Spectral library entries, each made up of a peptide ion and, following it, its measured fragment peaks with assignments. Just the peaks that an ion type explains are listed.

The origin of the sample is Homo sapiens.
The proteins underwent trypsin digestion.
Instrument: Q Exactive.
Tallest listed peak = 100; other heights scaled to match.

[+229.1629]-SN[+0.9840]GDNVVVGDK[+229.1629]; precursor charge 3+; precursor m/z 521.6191
peak(718.32, 100) (b_5)
peak(376.28, 74) (y_1)
peak(230.17, 67) (tag ion)
peak(548.32, 61) (y_3)
peak(432.23, 54) (b_2)
peak(604.28, 44) (b_4)
peak(647.39, 37) (y_4)
peak(817.39, 29) (b_6)
peak(789.39, 26) (a_6)
peak(491.30, 25) (y_2)
peak(690.33, 23) (a_5)
peak(317.20, 10) (b_1)
peak(489.25, 10) (b_3)
peak(746.46, 6) (y_5)
peak(916.45, 5) (b_7)
peak(289.21, 3) (a_1)
peak(701.29, 3) (b_5-NH3)
peak(700.31, 3) (b_5-H2O)
Estimated confidence: 0.99